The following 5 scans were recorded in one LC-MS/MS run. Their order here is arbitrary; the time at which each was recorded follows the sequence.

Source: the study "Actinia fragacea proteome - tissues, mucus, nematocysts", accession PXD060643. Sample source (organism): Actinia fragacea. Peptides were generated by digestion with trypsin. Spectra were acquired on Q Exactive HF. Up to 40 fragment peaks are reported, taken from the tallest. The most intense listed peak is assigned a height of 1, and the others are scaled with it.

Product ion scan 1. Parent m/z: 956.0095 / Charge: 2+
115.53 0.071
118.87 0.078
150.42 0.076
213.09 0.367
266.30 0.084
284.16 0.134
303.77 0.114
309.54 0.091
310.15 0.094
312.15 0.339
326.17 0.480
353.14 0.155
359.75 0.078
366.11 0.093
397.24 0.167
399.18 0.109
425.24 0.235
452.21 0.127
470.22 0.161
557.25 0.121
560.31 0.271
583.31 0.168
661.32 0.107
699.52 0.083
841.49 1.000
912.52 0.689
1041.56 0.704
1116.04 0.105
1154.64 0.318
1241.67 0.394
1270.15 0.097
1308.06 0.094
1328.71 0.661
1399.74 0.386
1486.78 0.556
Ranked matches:
#1 LPDVSASSLEAPAIAINSR (confidence 99%)
Fragment annotation: 560.31 -> y_5, 841.49 -> y_8, 912.52 -> y_9, 1041.56 -> y_10, 1154.64 -> y_11, 1241.67 -> y_12, 1328.71 -> y_13, 1399.74 -> y_14, 1486.78 -> y_15, 326.17 -> b_3, 425.24 -> b_4, 583.31 -> b_6, 397.24 -> a_4, 213.09 -> int(PD), 312.15 -> int(PDV), 399.18 -> int(PDVS), 470.22 -> int(PDVSA), 557.25 -> int(PDVSAS)
RT: 60.8 min

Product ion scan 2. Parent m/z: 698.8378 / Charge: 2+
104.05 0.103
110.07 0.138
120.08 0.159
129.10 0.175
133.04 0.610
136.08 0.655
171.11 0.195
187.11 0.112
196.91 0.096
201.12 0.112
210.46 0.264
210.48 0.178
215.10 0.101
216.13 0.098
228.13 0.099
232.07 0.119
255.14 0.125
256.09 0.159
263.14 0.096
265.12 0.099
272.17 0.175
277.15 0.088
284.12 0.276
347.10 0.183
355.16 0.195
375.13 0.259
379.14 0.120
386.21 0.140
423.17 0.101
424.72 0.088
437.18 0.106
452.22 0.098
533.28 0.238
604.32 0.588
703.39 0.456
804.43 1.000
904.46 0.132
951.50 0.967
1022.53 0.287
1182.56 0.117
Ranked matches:
#1 VDC(+57.02)AFTVAFNPR (confidence 99%)
Fragment annotation: 272.17 -> y_2, 386.21 -> y_3, 533.28 -> y_4, 604.32 -> y_5, 703.39 -> y_6, 804.43 -> y_7, 951.50 -> y_8, 1022.53 -> y_9, 1182.56 -> y_10, 215.10 -> b_2, 375.13 -> b_3, 255.14 -> y_2-NH3, 187.11 -> a_2, 171.11 -> int(VA), 201.12 -> int(TV), 232.07 -> int(C(+57.02)A), 347.10 -> int(DC(+57.02)A), 379.14 -> int(C(+57.02)AF), 120.08 -> imm(F), 133.04 -> imm(C(cam))
RT: 51.9 min

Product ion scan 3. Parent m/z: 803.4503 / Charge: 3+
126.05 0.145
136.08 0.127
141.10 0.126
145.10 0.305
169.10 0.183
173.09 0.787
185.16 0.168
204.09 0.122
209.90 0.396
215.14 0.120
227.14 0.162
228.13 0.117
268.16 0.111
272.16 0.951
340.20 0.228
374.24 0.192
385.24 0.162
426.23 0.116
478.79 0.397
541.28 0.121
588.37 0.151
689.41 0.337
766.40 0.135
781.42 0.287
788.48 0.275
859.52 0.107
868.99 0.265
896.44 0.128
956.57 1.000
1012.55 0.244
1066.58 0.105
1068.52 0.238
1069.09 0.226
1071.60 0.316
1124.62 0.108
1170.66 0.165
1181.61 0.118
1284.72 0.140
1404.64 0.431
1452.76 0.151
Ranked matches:
#1 TAVITADPNKLNVDPAVTTINIK (confidence 99%)
Fragment annotation: 374.24 -> y_3, 588.37 -> y_5, 689.41 -> y_6, 788.48 -> y_7, 859.52 -> y_8, 956.57 -> y_9, 478.79 -> y_9^2, 1071.60 -> y_10, 1170.66 -> y_11, 1284.72 -> y_12, 868.99 -> y_16^2, 1012.55 -> y_19^2, 1069.09 -> y_20^2, 173.09 -> b_2, 272.16 -> b_3, 385.24 -> b_4, 1124.62 -> b_11, 1452.76 -> b_14, 766.40 -> b_15-H2O^2, 145.10 -> a_2, 141.10 -> int(PA-CO), 169.10 -> int(PA), 215.14 -> int(IT), 228.13 -> int(LN), 268.16 -> int(PAV), 340.20 -> int(PNK)
RT: 55.7 min

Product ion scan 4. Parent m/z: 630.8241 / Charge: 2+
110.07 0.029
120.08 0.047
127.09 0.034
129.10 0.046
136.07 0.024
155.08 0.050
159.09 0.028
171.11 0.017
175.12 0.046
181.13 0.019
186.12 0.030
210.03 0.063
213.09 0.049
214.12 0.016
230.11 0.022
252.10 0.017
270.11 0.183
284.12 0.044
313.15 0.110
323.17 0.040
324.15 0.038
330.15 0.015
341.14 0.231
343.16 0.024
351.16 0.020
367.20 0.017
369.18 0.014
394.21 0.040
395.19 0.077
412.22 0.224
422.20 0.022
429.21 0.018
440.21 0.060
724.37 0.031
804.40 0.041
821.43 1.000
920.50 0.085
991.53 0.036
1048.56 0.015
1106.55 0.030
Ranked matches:
#1 GPDAVPMTVFAR (confidence 99%)
Fragment annotation: 175.12 -> y_1, 724.37 -> y_6, 821.43 -> y_7, 920.50 -> y_8, 991.53 -> y_9, 1106.55 -> y_10, 155.08 -> b_2, 270.11 -> b_3, 341.14 -> b_4, 440.21 -> b_5, 804.40 -> y_7-NH3, 252.10 -> b_3-H2O, 422.20 -> b_5-H2O, 127.09 -> a_2, 313.15 -> a_4, 412.22 -> a_5, 171.11 -> int(AV), 213.09 -> int(PD), 284.12 -> int(PDA), 330.15 -> int(PMT), 429.21 -> int(VPMT), 120.08 -> imm(F)
RT: 50.6 min

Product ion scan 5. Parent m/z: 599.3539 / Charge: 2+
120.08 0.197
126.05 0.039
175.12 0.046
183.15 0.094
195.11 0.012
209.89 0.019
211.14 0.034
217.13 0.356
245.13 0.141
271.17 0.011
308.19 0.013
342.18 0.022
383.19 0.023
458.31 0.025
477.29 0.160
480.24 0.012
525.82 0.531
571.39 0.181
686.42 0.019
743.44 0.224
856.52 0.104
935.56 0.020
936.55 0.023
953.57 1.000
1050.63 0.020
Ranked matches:
#1 FPPIGDLGILR (confidence 99%)
Fragment annotation: 175.12 -> y_1, 458.31 -> y_4, 571.39 -> y_5, 686.42 -> y_6, 743.44 -> y_7, 856.52 -> y_8, 953.57 -> y_9, 477.29 -> y_9^2, 1050.63 -> y_10, 525.82 -> y_10^2, 245.13 -> b_2, 342.18 -> b_3, 271.17 -> y_2-NH3, 935.56 -> y_9-H2O, 936.55 -> y_9-NH3, 217.13 -> a_2, 183.15 -> int(PI-CO), 195.11 -> int(PP), 211.14 -> int(PI), 308.19 -> int(PPI), 383.19 -> int(PIGD), 480.24 -> int(PPIGD), 120.08 -> imm(F)
RT: 69.7 min